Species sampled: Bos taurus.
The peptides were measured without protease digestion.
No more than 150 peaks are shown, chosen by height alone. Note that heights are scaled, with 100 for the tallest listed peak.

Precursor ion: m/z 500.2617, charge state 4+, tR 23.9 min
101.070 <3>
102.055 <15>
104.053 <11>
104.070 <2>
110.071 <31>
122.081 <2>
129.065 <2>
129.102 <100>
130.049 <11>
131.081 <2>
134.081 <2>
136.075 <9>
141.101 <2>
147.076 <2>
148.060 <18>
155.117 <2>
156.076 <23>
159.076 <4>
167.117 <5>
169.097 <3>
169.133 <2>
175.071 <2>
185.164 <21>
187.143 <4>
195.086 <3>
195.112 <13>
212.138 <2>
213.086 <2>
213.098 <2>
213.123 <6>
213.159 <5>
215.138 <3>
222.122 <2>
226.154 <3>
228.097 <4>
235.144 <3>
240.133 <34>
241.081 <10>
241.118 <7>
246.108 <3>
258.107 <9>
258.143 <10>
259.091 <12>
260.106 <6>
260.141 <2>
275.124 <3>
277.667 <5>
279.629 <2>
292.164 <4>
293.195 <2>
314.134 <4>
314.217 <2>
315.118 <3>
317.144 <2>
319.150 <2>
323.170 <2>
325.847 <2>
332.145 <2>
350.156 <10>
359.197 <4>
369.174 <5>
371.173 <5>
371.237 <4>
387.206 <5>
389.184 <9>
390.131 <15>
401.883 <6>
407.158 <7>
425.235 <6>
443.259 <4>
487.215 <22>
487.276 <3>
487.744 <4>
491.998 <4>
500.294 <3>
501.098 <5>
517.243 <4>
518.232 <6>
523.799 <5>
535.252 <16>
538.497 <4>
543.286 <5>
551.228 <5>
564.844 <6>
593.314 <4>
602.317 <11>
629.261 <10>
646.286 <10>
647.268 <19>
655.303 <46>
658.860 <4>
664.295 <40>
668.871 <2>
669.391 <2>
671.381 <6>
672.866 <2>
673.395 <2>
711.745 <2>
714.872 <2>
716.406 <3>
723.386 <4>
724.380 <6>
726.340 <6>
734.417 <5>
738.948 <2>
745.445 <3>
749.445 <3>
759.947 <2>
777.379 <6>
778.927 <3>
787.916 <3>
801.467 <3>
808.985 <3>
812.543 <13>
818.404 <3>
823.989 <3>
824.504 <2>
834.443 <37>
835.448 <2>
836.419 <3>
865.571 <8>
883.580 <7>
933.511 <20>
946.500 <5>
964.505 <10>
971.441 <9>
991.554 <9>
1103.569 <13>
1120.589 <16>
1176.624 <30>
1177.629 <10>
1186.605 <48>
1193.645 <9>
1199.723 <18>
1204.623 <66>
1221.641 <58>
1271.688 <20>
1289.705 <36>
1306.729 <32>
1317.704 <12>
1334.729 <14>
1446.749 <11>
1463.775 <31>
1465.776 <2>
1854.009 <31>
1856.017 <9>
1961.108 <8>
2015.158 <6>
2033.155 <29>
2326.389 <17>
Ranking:
  KEKGKYKEETIEKMQE (confidence 99%)
Mods: none
Calculated monoisotopic mass: 1997.0139 Da
Explained intensity: 39%
Cleavages seen: 10 of 15
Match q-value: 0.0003
Peak labels: b10-NH3 = 1204.623, b10 = 1221.641, y5 = 664.295, b2-H2O = 240.133, a11 = 1306.729, b12 = 1463.775, y5-NH3 = 647.268, y1 = 148.060, b9 = 1120.589, y4 = 535.252, y3-NH3 = 390.131, immonium E = 102.055, b11 = 1334.729, b9-NH3 = 1103.569, b11-NH3 = 1317.704, y2-NH3 = 259.091, b10-H2O 2+ = 602.317, b12-NH3 = 1446.749, y1-H2O = 130.049, immonium M = 104.053, b2 = 258.143, y5-H2O = 646.286, immonium Y = 136.075, EKM internal = 389.184, a10 = 1193.645, y2-H2O = 258.107, b8 = 991.554, y3 = 407.158, b2-NH3 = 241.118, y6 = 777.379, b6 = 734.417, EKM-H2O internal = 371.173, b5-NH3 2+ = 277.667, b11-H2O 2+ = 658.860, b12-H2O 2+ = 723.386, y4-H2O = 517.243, b4 = 443.259, b6-NH3 2+ = 359.197, b8-H2O 2+ = 487.276, immonium Q = 101.070, b6-H2O = 716.406, b13-NH3 2+ = 787.916, KGK internal = 314.217